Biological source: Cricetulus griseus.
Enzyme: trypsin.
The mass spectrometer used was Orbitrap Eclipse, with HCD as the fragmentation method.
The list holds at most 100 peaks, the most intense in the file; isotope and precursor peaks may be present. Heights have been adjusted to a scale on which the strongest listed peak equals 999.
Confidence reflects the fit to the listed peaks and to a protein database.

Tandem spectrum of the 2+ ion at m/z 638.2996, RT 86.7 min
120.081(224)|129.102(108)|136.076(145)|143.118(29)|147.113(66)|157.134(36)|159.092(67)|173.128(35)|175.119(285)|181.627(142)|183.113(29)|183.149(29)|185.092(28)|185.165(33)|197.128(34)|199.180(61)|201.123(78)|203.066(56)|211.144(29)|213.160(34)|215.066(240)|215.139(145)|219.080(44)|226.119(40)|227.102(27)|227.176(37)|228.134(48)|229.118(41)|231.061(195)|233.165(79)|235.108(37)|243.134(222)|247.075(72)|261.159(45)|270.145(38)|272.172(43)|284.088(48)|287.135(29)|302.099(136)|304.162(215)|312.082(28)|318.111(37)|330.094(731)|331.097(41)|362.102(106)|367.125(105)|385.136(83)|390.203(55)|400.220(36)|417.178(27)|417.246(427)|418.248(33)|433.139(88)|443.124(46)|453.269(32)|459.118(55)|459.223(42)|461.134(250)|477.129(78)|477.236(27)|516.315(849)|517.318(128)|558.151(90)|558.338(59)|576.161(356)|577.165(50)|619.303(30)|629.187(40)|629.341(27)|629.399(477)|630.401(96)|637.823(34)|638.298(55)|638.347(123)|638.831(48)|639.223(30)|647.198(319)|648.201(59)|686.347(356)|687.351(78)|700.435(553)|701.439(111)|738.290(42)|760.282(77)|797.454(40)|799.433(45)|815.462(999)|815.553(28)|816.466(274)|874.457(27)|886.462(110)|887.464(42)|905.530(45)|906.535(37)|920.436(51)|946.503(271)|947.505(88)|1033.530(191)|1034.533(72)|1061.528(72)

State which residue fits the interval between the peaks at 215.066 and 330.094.
Difference 115.028, in line with aspartate (D) (residue mass 115.027).

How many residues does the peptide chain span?
It has 11 residues.

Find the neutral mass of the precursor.
Neutral mass: 1274.585 Da; formula: (m/z − 1.00728) × 2.

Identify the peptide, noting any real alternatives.
1. (ac)-GDDMDAIVLER | 99%

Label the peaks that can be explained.
175.119: y1; 185.165: internal IV-CO; 203.066: internal DD-CO; 213.160: internal IV; 215.066: b2; 219.080: internal DM-CO; 231.061: internal DD; 247.075: internal DM; 287.135: y2-NH3; 302.099: a3; 304.162: y2; 312.082: b3-H2O; 318.111: internal MDA; 330.094: b3; 331.097: b3 iso1; 362.102: internal DDM; 400.220: y3-NH3; 417.246: y3; 418.248: y3 iso1; 433.139: a4; 443.124: b4-H2O; 461.134: b4; 477.129: internal DDMD; 516.315: y4; 517.318: y4 iso1; 558.151: b5-H2O; 576.161: b5; 577.165: b5 iso1; 629.187: b6-H2O; 629.399: y5; 630.401: y5 iso1; 638.298: prec++; 647.198: b6; 648.201: b6 iso1; 700.435: y6; 701.439: y6 iso1; 760.282: b7; 797.454: y7-H2O; 815.462: y7; 816.466: y7 iso1; 946.503: y8; 947.505: y8 iso1; 1061.528: y9
Likely also present: IEFSLPDLEGR (2+), giving 243.134: b2; 390.203: b3; 477.236: b4; 686.347: y6; 799.433: y7; 886.462: y8; 1033.530: y9